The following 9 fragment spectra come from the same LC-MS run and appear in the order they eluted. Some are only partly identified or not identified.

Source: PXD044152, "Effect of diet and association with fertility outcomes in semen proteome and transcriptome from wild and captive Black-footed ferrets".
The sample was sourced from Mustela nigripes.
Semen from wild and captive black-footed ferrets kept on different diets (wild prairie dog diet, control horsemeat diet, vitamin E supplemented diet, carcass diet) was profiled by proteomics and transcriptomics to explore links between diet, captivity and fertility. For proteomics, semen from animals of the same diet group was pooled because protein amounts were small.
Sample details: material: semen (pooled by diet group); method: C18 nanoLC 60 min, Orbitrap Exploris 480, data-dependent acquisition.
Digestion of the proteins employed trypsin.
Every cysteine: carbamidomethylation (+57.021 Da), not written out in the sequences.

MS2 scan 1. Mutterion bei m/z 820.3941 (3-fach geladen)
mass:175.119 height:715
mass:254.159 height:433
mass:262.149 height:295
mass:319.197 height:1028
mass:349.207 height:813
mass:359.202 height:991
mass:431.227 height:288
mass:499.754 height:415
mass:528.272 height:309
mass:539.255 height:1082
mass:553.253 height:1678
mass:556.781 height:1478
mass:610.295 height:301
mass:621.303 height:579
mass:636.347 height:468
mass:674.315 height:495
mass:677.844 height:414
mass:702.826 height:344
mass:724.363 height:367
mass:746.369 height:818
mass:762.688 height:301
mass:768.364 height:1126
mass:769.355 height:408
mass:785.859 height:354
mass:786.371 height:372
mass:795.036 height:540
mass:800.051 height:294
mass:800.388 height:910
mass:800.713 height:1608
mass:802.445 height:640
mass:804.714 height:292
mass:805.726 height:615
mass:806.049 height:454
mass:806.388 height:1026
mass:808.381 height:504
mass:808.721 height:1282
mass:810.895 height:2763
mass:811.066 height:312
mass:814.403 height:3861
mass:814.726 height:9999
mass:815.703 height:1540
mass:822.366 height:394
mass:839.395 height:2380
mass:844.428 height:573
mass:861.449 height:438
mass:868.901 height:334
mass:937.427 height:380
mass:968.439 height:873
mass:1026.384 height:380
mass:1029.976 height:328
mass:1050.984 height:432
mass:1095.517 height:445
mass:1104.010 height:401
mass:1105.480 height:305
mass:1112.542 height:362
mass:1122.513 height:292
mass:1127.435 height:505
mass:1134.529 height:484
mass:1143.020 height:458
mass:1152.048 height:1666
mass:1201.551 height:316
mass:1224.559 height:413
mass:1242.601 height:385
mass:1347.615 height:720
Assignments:
175.119 → y1 +R
262.149 → y2 +S
359.202 → y3 +P
861.449 → y8
431.227 → y8++
499.754 → y9++ +H
528.272 → y10++ +G
1112.542 → y11 +G
556.781 → y11++
621.303 → y12++ +E
677.844 → y13++ +I
746.369 → y14++ +H
810.895 → y15++ +E
1029.976 → y18++ +WHD
1152.048 → y20++ +PF
768.364 → y20+++
254.159 → b2 +RP
724.363 → b5 +FWH
839.395 → b6 +D
968.439 → b7 +E
1105.480 → b8 +H
553.253 → b8++
1347.615 → b10 +IE
674.315 → b10++
702.826 → b11++ +G
937.427 → b16++
1050.984 → b18++ +AR
1143.020 → b20++ +PS
844.428 → y8-NH3
1095.517 → y11-NH3
1224.559 → y12-NH3
822.366 → b6-NH3
1201.551 → b9-NH3
1134.529 → b20-NH3++
814.403 → p-H2O+++
814.726 → p-NH3+++
Best candidate: RPFWHDEHIEGGHSSTARPSR (confidence 99%)
Mods: none
Calculated monoisotopic mass: 2458.1639 Da
Neutral mass: 2458.160 Da
Order not fixed by the main ion series: W4-H5, S14-T16, A17-R18

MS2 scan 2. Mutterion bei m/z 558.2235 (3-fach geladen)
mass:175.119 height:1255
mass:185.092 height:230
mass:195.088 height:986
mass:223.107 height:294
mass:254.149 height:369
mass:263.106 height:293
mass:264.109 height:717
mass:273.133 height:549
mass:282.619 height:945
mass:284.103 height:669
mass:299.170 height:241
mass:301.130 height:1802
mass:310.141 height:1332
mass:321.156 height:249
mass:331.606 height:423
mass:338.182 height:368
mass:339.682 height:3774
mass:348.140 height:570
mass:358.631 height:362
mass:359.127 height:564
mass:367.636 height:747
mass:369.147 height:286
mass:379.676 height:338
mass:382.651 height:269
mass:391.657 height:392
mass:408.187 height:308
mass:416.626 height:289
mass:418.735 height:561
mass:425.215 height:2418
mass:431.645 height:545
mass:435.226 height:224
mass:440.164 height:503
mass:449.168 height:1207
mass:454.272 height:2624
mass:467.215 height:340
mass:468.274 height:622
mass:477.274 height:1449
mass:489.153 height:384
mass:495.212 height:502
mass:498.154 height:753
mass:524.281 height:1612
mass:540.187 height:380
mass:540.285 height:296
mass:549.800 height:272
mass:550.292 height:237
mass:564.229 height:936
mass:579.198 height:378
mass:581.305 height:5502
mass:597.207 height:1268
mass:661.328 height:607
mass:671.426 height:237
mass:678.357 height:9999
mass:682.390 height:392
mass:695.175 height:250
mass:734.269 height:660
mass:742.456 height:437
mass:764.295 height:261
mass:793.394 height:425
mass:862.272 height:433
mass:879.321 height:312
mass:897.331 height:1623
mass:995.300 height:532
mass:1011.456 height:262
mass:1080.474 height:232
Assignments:
175.119 → y1 +R
338.182 → y2 +Y
425.215 → y3 +S
524.281 → y4 +V
581.305 → y5 +G
678.357 → y6 +P
339.682 → y6++
1011.456 → y9 +MSD
301.130 → b2 +YH
495.212 → b4 +GH
331.606 → b5++ +S(ph)
995.300 → b8 +MSD
498.154 → b8++
321.156 → y2-NH3
408.187 → y3-NH3
661.328 → y6-NH3
1080.474 → y10-H3PO4
564.229 → b5-H3PO4
282.619 → b5-H3PO4++
348.140 → b6-H3PO4++
862.272 → b7-H2O
391.657 → b7-H3PO4++
897.331 → b8-H3PO4
449.168 → b8-H3PO4++
489.153 → b8-H2O++
273.133 → a2
467.215 → a4
195.088 → int(HG)
254.149 → int(PGV)
Best candidate: YHGHS(ph)MSDPGVSYR (confidence 99%)
Mods: phosphorylation on S5
Calculated monoisotopic mass: 1671.6501 Da
Neutral mass: 1671.649 Da
Order not fixed by the main ion series: Y1-H2, G3-H4, M6-D8

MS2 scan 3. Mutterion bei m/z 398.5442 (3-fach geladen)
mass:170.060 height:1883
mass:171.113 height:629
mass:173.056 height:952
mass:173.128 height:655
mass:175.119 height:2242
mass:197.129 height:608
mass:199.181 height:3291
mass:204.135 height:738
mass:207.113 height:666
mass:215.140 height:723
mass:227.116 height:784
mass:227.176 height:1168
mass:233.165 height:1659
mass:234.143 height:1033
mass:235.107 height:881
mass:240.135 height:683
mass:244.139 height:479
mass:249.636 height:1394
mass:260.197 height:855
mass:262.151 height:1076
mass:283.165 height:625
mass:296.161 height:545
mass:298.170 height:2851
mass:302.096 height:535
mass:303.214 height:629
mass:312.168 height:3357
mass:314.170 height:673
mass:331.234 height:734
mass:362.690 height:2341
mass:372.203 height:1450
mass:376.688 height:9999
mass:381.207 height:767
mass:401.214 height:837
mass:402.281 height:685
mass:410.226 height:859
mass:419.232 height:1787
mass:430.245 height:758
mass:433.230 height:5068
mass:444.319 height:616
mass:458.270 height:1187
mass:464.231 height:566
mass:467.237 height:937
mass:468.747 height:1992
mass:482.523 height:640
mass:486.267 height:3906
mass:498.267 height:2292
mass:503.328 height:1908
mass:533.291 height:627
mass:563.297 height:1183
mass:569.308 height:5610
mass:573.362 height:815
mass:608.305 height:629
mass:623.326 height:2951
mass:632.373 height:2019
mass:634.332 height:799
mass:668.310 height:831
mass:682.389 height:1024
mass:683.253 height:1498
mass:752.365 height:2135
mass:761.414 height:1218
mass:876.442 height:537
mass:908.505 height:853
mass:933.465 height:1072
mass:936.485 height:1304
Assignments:
303.214 → y2 +RK
402.281 → y3 +V
503.328 → y4 +T
632.373 → y5 +E
761.414 → y6 +E
381.207 → y6++
876.442 → y7 +D
933.465 → y8 +G
467.237 → y8++
372.203 → y6-H2O++
233.165 → a2
Best candidate: FLGDEETVRK (confidence 90%)
Mods: none
Calculated monoisotopic mass: 1192.6088 Da
Neutral mass: 1192.611 Da
Order not fixed by the main ion series: F1-L2, R9-K10
Further peaks fit a co-eluting peptide: SRLEHELAIK [z=3] - b2 244.139, y2 260.197, y3 331.234, y4 444.319, b4 486.267, y5 573.362, b5 623.326, b6 752.365, b8 936.485

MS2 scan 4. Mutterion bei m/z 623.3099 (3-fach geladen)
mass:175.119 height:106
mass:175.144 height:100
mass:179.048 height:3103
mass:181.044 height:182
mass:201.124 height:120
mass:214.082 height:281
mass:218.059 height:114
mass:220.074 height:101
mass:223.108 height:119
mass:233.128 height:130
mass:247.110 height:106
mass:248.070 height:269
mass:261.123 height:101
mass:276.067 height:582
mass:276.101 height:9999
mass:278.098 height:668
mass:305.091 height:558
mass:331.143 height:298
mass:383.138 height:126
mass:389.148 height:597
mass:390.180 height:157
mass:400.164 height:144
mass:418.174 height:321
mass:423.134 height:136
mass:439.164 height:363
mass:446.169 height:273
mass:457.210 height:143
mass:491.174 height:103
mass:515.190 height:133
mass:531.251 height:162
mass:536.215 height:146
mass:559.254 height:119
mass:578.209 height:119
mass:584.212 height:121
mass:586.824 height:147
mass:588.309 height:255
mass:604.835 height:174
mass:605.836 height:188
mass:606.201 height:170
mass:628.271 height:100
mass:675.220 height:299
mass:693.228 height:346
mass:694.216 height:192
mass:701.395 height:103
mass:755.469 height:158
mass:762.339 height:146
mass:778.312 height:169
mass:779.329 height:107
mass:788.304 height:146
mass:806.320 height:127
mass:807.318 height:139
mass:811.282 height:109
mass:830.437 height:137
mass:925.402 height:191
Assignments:
175.119 → y1 +R
588.309 → y6
701.395 → y7 +L
830.437 → y8 +E
Best candidate: RDFQNTYLELGGLGER (confidence 80%)
Neutral mass: 1866.908 Da

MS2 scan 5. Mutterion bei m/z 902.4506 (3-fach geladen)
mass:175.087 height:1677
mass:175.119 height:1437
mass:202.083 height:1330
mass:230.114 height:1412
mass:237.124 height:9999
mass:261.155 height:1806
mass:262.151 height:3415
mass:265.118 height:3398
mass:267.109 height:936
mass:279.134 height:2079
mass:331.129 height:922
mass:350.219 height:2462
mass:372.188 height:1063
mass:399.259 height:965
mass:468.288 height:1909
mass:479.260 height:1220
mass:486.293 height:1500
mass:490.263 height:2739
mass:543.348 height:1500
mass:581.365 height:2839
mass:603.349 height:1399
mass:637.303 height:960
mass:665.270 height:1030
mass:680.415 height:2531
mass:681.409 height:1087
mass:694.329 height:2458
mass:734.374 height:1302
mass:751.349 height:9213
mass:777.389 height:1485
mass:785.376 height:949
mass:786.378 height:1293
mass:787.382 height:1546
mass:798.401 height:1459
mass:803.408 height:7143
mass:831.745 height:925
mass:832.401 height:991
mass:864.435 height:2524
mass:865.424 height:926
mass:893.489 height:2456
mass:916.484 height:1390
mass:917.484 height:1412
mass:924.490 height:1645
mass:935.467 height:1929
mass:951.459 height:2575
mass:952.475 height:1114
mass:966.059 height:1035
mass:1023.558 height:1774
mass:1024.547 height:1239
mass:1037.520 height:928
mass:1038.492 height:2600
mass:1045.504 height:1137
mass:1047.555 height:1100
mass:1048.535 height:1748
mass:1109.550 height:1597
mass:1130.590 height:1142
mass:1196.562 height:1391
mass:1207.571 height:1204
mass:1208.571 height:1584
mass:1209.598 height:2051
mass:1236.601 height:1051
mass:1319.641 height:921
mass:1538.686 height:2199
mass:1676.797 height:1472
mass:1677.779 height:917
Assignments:
798.401 → y7
935.467 → y8 +H
1236.601 → y11 +TTV
777.389 → y14++ +GLM(ox)
831.745 → y22+++
350.219 → b3 +VIH
479.260 → b4 +E
924.490 → b8
1023.558 → b9 +V
694.329 → y6-NH3
1207.571 → b22-NH3++
Best candidate: VIHEQFGIVEGLM(ox)TTVHSYTATQK (confidence 90%)
Mods: oxidation on M13
Calculated monoisotopic mass: 2704.3531 Da
Neutral mass: 2704.330 Da
Order not fixed by the main ion series: V1-I2, Q5-I8, G11-M13, T14-V16, S18-K24
Further peaks fit a co-eluting peptide: GGGGSFGYSYGGGSGGGFSASSLGGGFGGGSR [z=3] - y1 175.119, y2 262.151, y7 637.303, y9 751.349, y10 864.435, y11 951.459, y12 1038.492, y14 1196.562

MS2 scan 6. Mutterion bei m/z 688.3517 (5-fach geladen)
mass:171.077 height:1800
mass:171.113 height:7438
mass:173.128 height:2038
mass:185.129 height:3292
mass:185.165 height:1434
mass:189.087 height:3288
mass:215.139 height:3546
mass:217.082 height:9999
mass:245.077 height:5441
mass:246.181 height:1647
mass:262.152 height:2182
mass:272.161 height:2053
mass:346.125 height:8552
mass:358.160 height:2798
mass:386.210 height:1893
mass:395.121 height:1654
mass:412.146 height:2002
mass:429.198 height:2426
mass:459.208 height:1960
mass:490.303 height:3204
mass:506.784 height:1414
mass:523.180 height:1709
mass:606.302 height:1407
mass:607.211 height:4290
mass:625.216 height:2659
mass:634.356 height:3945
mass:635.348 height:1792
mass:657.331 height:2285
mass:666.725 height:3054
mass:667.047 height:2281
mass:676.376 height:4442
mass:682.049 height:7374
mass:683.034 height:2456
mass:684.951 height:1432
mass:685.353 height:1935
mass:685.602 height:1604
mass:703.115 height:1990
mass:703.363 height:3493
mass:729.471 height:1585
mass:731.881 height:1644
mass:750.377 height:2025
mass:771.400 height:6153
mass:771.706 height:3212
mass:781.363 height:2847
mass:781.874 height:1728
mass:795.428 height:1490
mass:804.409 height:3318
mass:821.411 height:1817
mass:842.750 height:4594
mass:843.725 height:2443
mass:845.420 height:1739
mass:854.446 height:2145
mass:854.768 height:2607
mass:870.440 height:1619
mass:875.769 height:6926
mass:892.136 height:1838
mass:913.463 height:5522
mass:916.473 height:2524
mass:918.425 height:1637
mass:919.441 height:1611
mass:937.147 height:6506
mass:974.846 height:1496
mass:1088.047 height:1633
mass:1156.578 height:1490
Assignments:
246.181 → y2 +VK
490.303 → y4 +PF
634.356 → y6 +GS
386.210 → y7++ +H
506.784 → y9++ +LQ
781.363 → y14++
845.420 → y15++ +K
1088.047 → y19++
1156.578 → y20++ +H
804.409 → y21+++ +V
842.750 → y22+++ +D
875.769 → y23+++ +V
913.463 → y24+++ +L
937.147 → y25+++ +A
974.846 → y26+++ +L
171.113 → b2 +GL
272.161 → b3 +T
795.428 → b8-H2O
684.951 → p-NH3^5
346.125 → int(TDE)
358.160 → int(DEL)
429.198 → int(DELA)
459.208 → int(LTDE)
Best candidate: GLTDELALVDVHEDKLKGETM(ox)DLQHGSPFVK (confidence 99%)
Mods: oxidation on M21
Calculated monoisotopic mass: 3436.7184 Da
Neutral mass: 3436.722 Da
Order not fixed by the main ion series: G1-L2, D4-E5, E13-L16, G18-D22, L23-Q24, G26-S27, P28-F29, V30-K31

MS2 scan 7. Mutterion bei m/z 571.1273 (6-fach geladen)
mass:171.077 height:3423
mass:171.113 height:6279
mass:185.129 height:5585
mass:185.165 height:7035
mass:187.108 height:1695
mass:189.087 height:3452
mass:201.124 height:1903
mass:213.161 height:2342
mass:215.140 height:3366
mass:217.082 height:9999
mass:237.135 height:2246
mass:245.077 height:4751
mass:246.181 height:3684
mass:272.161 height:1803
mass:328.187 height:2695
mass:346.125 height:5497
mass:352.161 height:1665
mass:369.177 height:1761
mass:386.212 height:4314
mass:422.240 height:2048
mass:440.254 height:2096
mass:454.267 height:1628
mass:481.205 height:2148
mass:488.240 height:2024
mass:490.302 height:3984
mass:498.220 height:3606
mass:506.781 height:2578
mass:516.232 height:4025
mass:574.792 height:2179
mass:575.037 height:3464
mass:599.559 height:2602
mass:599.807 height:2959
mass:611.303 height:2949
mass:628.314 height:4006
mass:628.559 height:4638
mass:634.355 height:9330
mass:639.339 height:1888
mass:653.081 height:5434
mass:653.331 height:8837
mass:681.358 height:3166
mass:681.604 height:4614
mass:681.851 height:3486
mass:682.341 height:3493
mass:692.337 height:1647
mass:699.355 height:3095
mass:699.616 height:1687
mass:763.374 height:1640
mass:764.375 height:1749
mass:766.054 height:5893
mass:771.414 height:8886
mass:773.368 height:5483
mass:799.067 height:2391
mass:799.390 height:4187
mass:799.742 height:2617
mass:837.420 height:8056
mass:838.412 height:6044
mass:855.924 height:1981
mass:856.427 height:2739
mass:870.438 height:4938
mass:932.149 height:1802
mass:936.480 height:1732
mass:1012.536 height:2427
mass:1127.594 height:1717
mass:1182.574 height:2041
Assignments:
246.181 → y2 +VK
490.302 → y4 +PF
634.355 → y6 +GS
771.414 → y7 +H
386.212 → y7++
506.781 → y9++ +LQ
1127.594 → y10 +D
773.368 → y14++
837.420 → y15++ +K
766.054 → y20+++
799.067 → y21+++ +V
870.438 → y23+++ +VD
171.113 → b2 +GL
272.161 → b3 +T
516.232 → b5 +DE
764.375 → y14-H2O++
369.177 → b4-H2O
498.220 → b5-H2O
611.303 → b6-H2O
682.341 → b7-H2O
328.187 → int(LVD)
346.125 → int(TDE)
352.161 → int(DVH)
481.205 → int(DVHE)
Best candidate: GLTDELALVDVHEDKLKGETMDLQHGSPFVK (confidence 99%)
Mods: none
Calculated monoisotopic mass: 3420.7235 Da
Neutral mass: 3420.720 Da
Order not fixed by the main ion series: G1-L2, D4-E5, L6-L8, V9-D10, H12-L16, G18-M21, L23-Q24, G26-S27, P28-F29, V30-K31

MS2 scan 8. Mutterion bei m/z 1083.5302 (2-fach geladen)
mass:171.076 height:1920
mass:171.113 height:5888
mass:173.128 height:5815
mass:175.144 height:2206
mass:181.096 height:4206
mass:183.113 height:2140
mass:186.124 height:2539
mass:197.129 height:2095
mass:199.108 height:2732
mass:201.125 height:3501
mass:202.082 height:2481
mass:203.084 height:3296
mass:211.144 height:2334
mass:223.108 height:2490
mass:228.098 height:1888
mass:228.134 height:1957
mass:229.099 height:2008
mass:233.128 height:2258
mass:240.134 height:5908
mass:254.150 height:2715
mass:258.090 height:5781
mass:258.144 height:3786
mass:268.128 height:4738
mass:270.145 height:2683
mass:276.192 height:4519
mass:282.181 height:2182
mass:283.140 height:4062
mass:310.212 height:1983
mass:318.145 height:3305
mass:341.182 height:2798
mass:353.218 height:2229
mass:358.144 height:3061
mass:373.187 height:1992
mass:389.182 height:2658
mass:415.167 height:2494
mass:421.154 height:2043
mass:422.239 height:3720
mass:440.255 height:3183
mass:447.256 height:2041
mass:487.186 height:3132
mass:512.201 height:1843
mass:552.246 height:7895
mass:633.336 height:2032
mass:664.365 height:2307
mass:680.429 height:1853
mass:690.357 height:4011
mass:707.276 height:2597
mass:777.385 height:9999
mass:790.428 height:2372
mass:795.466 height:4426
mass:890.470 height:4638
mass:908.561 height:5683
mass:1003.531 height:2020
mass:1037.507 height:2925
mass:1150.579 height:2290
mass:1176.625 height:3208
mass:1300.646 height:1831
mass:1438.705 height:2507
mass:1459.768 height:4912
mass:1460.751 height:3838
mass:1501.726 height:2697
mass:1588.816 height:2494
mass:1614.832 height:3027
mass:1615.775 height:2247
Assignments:
552.246 → y4
1037.507 → y8
1150.579 → y9 +I
1459.768 → y12 +PLV
1588.816 → y13 +E
318.145 → b3 +YGP
707.276 → b6 +MEE
1501.726 → b13
1614.832 → b14 +L
203.084 → b2-H2O
Best candidate: YGPMEEPLVIEKDLPCYL (confidence 90%)
Mods: only the fixed ones
Calculated monoisotopic mass: 2165.0425 Da
Neutral mass: 2165.046 Da
Order not fixed by the main ion series: Y1-P3, M4-E5, P7-V9, E11-D13, P15-L18

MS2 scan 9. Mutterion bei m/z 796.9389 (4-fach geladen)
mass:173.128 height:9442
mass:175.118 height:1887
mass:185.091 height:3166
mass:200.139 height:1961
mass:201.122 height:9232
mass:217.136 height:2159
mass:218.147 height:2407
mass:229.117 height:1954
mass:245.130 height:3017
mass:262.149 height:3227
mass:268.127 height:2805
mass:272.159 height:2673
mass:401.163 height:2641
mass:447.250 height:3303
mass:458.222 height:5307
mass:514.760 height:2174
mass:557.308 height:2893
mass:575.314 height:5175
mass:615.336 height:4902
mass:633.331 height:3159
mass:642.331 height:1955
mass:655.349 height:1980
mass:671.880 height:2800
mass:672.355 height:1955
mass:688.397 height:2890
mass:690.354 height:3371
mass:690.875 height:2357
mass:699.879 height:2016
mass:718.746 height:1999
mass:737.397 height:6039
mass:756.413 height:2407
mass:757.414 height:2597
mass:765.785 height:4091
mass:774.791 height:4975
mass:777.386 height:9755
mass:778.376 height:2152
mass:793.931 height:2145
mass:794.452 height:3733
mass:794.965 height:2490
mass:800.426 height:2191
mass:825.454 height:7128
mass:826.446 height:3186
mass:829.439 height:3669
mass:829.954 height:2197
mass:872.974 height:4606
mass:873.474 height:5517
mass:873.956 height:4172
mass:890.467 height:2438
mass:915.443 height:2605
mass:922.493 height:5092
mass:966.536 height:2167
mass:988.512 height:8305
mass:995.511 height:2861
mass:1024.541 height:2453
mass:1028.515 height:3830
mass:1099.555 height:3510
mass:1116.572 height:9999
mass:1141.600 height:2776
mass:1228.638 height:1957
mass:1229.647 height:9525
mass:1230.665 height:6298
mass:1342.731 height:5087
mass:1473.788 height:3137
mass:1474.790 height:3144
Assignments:
218.147 → y2 +AK
575.314 → y5 +TQQ
688.397 → y6 +L
825.454 → y7 +H
988.512 → y8 +Y
1116.572 → y9 +Q
1229.647 → y10 +I
615.336 → y10++
1342.731 → y11 +L
671.880 → y11++
1473.788 → y12 +M
737.397 → y12++
793.931 → y13++ +L
829.439 → y14++ +A
872.974 → y15++ +S
922.493 → y16++ +V
1024.541 → y28+++
201.122 → b2 +IS
1228.638 → b12
200.139 → y2-H2O
557.308 → y5-H2O
1099.555 → y9-NH3
173.128 → a2
185.091 → int(SP)
217.136 → int(LM-CO)
229.117 → int(DL)
245.130 → int(LM)
272.159 → int(SLA)
401.163 → int(PSTD)
873.474 → y15++ M+1
1474.790 → y12 M+1
Best candidate: ISPSTDSLAKDLIVSALMLIQYHLTQQAK (confidence 99%)
Mods: none
Calculated monoisotopic mass: 3183.7213 Da
Neutral mass: 3183.726 Da
Order not fixed by the main ion series: P3-L12, T25-Q27, A28-K29